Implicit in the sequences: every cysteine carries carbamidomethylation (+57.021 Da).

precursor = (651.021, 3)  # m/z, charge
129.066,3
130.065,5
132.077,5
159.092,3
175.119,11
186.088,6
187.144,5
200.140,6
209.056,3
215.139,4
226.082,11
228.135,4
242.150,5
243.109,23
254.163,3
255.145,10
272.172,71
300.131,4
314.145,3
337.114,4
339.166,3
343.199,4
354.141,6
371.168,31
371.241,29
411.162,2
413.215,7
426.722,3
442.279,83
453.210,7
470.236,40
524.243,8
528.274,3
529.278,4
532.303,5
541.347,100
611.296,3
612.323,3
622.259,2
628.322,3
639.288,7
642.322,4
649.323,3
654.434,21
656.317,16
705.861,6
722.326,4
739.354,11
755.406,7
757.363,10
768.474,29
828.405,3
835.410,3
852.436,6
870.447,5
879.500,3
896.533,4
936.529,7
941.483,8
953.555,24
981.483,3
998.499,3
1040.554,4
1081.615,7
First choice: NQQVWTLQGQNLVAVPR
Match probability: 99%
Not ruled out: none close
Mods: none | From protein: Interleukin-36 gamma (IL36G, Q9NZH8) | Position in protein: 31-47 | Taxon: Homo sapiens | Residues the ladder does not order: N1-Q2
Peak assignments: W immonium 159.092; y1 175.119; internal QG 186.088; internal TL-CO 187.144; internal QV-CO 200.140; internal TL 215.139; b2-NH3 226.082; internal QV 228.135; internal LQ 242.150; b2 243.109; y2-H2O 254.163; y2-NH3 255.145; y2 272.172; internal GQN 300.131; internal QGQ 314.145; internal TLQ 343.199; b3-NH3 354.141; b3 371.168; y3 371.241; internal GQNL 413.215; y4 442.279; b4-NH3 453.210; b4 470.236; internal WTLQ 529.278; y5 541.347; a5 628.322; b5-NH3 639.288; y6 654.434; b5 656.317; b6-H2O 739.354; b6 757.363; y7 768.474; b7-H2O 852.436; b7 870.447; y8-NH3 879.500; y8 896.533; y9-NH3 936.529; y9 953.555; b8-NH3 981.483; b8 998.499; y10 1081.615

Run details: The sample is from Homo sapiens. For these spectra the fragmentation method was HCD.